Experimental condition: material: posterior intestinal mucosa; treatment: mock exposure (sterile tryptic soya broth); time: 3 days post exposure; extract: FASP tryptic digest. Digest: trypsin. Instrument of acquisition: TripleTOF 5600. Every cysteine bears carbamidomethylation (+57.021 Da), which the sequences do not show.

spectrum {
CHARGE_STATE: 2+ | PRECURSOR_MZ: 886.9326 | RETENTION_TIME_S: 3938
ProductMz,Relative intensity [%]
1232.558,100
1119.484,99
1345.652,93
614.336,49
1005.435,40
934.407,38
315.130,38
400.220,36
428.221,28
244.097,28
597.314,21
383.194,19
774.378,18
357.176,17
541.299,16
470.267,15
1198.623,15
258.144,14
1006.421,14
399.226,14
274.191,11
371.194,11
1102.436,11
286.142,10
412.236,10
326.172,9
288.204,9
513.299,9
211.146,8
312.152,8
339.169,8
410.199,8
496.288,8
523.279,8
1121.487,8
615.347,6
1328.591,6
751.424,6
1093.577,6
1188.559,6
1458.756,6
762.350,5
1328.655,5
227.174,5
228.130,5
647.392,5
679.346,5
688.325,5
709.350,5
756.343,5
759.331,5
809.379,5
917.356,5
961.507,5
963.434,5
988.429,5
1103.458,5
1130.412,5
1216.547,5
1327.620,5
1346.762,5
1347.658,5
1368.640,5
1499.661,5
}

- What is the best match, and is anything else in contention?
  AADGILLNACCPGWVR
Confidence: confident, 99%

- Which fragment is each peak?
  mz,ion
227.174,int. IL
274.191,y2
286.142,int. DGI
315.130,b4
357.176,int. ADGI
399.226,int. DGIL
400.220,a5
410.199,b5-H2O
428.221,b5
523.279,b6-H2O
541.299,b6
597.314,y5-NH3
614.336,y5
774.378,y6
934.407,y7
988.429,y8-NH3
1005.435,y8
1102.436,y9-NH3
1119.484,y9
1232.558,y10
1345.652,y11
1458.756,y12
1499.661,b14

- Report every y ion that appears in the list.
  y2, y5, y6, y7, y8, y9, y10, y11 and y12.

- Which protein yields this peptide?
  carbonyl reductase (NADPH) (Q9YGD6), residues 216 to 231 (not unique: other genes encoding it, 3).

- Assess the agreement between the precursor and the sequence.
  Error +0.5 ppm vs. calculated m/z 886.9322.